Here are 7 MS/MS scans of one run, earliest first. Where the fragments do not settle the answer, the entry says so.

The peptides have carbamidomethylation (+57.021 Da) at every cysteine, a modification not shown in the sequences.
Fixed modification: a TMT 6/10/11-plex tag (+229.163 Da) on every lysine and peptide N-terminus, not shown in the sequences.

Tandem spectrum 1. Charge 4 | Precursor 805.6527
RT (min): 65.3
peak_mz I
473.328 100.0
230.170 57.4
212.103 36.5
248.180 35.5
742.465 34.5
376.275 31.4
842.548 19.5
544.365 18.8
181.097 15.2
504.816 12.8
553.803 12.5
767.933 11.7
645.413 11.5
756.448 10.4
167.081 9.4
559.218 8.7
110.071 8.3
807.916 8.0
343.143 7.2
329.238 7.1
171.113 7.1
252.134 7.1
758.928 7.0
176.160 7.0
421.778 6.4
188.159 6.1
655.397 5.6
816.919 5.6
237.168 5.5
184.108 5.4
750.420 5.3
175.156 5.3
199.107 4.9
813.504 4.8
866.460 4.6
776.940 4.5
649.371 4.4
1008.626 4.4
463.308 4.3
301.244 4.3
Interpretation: VSKS[Phospho]PS[Phospho]PASTSTVPNMTDAPTAPK with an M+1 precursor
Estimated confidence: 0.70
Other possibilities: VS[Phospho]KSPS[Phospho]PASTSTVPNMTDAPTAPK with an M+1 precursor, 0.15
Positional isomers that this scan does not fully resolve.
Observed mass: 3218.582 Da (M+1 peak)
Ion assignments for the first candidate: 171.113 = int(PT-CO), 181.097 = int(PT-H2O), 184.108 = int(PN-CO), 199.107 = int(PT), 212.103 = int(PN), 230.170 = cleaved tag, 237.168 = y(2)++, 301.244 = a(1), 329.238 = b(1), 343.143 = int(PNM), 376.275 = y(1), 421.778 = b(4)-H3PO4++, 473.328 = y(2), 544.365 = y(3), 553.803 = b(6)-H3PO4++, 559.218 = int(PNMTD), 645.413 = y(4), 742.465 = y(5), 813.504 = y(6), 842.548 = b(4)-H3PO4

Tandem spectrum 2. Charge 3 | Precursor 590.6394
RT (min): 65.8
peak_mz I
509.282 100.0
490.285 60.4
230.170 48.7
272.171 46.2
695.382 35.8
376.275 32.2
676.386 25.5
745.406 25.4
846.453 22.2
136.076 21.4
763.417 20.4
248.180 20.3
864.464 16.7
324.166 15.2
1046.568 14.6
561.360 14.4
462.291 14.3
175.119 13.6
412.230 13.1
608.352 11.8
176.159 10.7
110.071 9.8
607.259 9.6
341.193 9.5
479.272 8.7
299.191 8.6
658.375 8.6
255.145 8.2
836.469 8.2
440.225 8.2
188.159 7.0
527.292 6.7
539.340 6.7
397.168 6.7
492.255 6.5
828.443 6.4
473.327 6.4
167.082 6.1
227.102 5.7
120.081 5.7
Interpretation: PYVSSTLSVPAS[Phospho]PR
Estimated confidence: 0.99
Theoretical neutral mass: 1768.8964 Da; Bond coverage: 7 of 13; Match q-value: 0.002; Observed mass: 1768.896 Da
Ion assignments: 136.076 = imm. Y, 175.119 = y(1), 230.170 = cleaved tag, 255.145 = y(2)-NH3, 272.171 = y(2), 341.193 = y(3)-H3PO4, 412.230 = y(4)-H3PO4, 462.291 = a(2), 490.285 = b(2), 509.282 = y(5)-H3PO4, 561.360 = a(3), 607.259 = y(5), 608.352 = y(6)-H3PO4, 658.375 = b(4)-H2O, 676.386 = b(4), 695.382 = y(7)-H3PO4, 745.406 = b(5)-H2O, 763.417 = b(5), 836.469 = a(6), 846.453 = b(6)-H2O, 864.464 = b(6), 1046.568 = b(8)-H2O

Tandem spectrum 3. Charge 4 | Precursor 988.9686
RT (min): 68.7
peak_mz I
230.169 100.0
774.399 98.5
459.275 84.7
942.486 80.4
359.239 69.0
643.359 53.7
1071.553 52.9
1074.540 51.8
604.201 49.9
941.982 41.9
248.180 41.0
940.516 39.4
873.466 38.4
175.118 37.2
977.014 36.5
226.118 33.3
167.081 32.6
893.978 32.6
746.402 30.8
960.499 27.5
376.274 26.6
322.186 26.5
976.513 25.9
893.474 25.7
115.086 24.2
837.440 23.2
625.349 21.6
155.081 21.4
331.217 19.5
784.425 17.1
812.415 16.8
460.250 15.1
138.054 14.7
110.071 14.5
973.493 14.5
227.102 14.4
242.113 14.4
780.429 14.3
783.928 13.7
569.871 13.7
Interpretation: TQPSMVSNPGSCSDPQPS[Phospho]PEMKPHSYLDAIR with an M+1 precursor
Estimated confidence: 0.85
Theoretical neutral mass: 3950.8408 Da; Bond coverage: 13 of 30; Observed mass: 3951.845 Da (M+1 peak)
Ion assignments: 110.071 = imm. H, 155.081 = int(PG), 175.118 = y(1), 226.118 = int(QP), 227.102 = int(PE), 230.169 = cleaved tag, 242.113 = int(PGS), 331.217 = b(1), 359.239 = y(3), 459.275 = b(2), 604.201 = int(PGSCSD), 625.349 = b(4)-H2O, 643.359 = b(4), 746.402 = a(5), 774.399 = b(5), 780.429 = y(11)++, 837.440 = y(7), 873.466 = b(6), 893.474 = y(13)++, 893.978 = y(13)++ isotope, 942.486 = b(7)-H2O, 960.499 = b(7), 976.513 = y(15)-H3PO4++, 977.014 = y(15)-H3PO4++ isotope, 1071.553 = y(9), 1074.540 = b(8)

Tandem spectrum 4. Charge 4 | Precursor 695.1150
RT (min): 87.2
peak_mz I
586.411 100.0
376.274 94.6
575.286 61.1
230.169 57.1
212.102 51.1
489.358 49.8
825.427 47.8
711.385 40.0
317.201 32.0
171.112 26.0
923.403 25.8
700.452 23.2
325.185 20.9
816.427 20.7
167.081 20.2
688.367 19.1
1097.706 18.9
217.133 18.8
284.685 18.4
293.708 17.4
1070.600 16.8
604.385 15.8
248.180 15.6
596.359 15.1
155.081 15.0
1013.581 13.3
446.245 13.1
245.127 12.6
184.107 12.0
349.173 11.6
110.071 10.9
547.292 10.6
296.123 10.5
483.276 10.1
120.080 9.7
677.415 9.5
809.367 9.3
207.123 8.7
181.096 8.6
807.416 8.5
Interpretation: ESELQMTSAAS[Phospho]PHPGLLLDLK with an M+2 precursor
Estimated confidence: 0.60
Other possibilities: ESELQMTS[Phospho]AASPHPGLLLDLK with an M+2 precursor, 0.15; ESELQMT[Phospho]SAASPHPGLLLDLK with an M+2 precursor, 0.15
Positional isomers that this scan does not fully resolve.
Observed mass: 2776.431 Da (M+2 peak)
Ion assignments for the first candidate: 110.071 = imm. H, 230.169 = cleaved tag, 376.274 = y(1), 446.245 = b(2), 489.358 = y(2), 547.292 = a(3), 575.286 = b(3), 604.385 = y(3), 688.367 = b(4), 816.427 = b(5), 1097.706 = y(8)

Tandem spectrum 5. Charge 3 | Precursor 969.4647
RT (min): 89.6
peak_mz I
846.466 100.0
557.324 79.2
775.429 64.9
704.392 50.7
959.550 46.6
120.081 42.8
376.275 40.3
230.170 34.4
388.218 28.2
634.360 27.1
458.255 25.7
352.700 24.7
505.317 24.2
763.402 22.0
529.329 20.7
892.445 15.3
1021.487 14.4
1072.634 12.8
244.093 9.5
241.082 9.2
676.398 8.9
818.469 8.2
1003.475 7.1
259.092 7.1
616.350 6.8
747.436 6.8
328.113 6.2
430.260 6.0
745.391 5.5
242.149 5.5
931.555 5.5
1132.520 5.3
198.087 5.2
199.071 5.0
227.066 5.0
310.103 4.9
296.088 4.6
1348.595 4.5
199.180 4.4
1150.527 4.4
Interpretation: GKAESSNSSSSDDSSEEEEEK with an M+1 precursor
Estimated confidence: 0.80
Other possibilities: GKAESSN[Deamidated]SSSSDDSSEEEEEK, 0.05
The extra dalton could be deamidation or an isotope peak.
Observed mass: 2905.372 Da (M+1 peak)
Ion assignments for the first candidate: 230.170 = cleaved tag, 376.275 = y(1), 505.317 = y(2), 616.350 = y(3)-H2O, 634.360 = y(3), 745.391 = y(4)-H2O, 763.402 = y(4), 892.445 = y(5), 931.555 = b(5), 1003.475 = y(6)-H2O, 1021.487 = y(6)

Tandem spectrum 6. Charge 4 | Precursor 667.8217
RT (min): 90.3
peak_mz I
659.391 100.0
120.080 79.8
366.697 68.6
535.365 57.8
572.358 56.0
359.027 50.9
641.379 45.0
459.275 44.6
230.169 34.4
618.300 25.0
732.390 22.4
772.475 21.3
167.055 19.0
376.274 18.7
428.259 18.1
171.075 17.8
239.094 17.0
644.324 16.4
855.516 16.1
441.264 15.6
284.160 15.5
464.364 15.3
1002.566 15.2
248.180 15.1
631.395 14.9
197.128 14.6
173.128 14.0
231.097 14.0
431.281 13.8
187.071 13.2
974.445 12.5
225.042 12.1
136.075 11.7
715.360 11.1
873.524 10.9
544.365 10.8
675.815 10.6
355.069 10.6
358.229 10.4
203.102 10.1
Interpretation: AGTLSITEFADMLS[Phospho]GN[Deamidated]AGGFRSR
Estimated confidence: 0.80
Other possibilities: AGTLSITEFADMLSGNAGGFRS[Phospho]R with an M+1 precursor, 0.10
Observed mass: 2667.258 Da
Ion assignments for the first candidate: 120.080 = imm. F, 187.071 = int(AD), 203.102 = int(TE-CO), 230.169 = cleaved tag, 231.097 = int(TE), 358.229 = b(2), 366.697 = y(7)-H2O++, 431.281 = a(3), 441.264 = b(3)-H2O, 459.275 = b(3), 544.365 = a(4), 572.358 = b(4), 618.300 = y(12)-H3PO4++, 631.395 = a(5), 641.379 = b(5)-H2O, 659.391 = b(5), 675.815 = y(13)-H3PO4++, 732.390 = y(7)-H2O, 772.475 = b(6), 855.516 = b(7)-H2O, 873.524 = b(7), 1002.566 = b(8)

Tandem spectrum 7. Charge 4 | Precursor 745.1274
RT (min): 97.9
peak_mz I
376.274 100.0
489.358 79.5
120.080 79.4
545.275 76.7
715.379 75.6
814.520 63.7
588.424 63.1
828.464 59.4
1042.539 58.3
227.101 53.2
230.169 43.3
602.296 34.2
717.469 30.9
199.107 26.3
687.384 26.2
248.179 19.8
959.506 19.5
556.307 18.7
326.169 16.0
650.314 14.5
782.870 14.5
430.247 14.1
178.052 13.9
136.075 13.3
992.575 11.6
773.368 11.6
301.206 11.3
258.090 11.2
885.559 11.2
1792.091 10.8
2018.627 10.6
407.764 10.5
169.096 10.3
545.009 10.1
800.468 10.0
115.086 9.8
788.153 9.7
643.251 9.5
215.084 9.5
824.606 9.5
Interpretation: AEN[Deamidated]GLLMT[Phospho]PCYTANFVAPEVLK
Estimated confidence: 0.90
Theoretical neutral mass: 2976.4784 Da; Bond coverage: 13 of 21; Observed mass: 2976.480 Da
Ion assignments: 120.080 = imm. F, 136.075 = imm. Y, 169.096 = int(AP), 199.107 = int(PE-CO), 227.101 = int(PE), 230.169 = cleaved tag, 258.090 = int(PC), 301.206 = b(1), 326.169 = int(PEV), 376.274 = y(1), 407.764 = y(5)++, 430.247 = b(2), 489.358 = y(2), 545.275 = b(3), 588.424 = y(3), 602.296 = b(4), 687.384 = a(5), 715.379 = b(5), 717.469 = y(4), 800.468 = a(6), 814.520 = y(5), 828.464 = b(6), 885.559 = y(6), 959.506 = b(7), 1042.539 = b(8)-H3PO4

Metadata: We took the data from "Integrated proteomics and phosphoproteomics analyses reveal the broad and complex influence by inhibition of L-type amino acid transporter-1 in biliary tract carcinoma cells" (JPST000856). Sample species: Homo sapiens. Sample details: strain: KKU-213; material: biliary tract cancer cells; extract: IMAC phosphopeptide enrichment. Protein digestion was performed with trypsin. The mass spectrometer used for acquisition was Q Exactive.